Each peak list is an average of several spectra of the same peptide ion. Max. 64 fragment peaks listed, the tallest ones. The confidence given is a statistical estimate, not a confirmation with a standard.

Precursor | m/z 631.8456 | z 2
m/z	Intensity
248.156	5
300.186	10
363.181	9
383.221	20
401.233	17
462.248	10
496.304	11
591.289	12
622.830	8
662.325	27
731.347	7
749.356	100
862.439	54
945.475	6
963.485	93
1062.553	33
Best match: SLVTISAEVDTK
Match probability: 99%
Next best: n/a
PTMs: none
Elemental formula: C54H95N13O21
Monoisotopic mass: 1261.6765 Da
Intensity explained: 100%
Bond coverage: 9 of 11
Fragment assignments:
- 248.156: y2
- 363.181: y3
- 462.248: y4
- 591.289: y5
- 662.325: y6
- 749.356: y7
- 862.439: y8
- 963.485: y9
- 1062.553: y10
- 300.186: b3
- 401.233: b4
- 731.347: y7-H2O
- 945.475: y9-H2O
- 383.221: b4-H2O
- 496.304: b5-H2O
- 622.830: prec-H2O++

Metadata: The sample derives from Zea mays. Fragmentation technique: CID.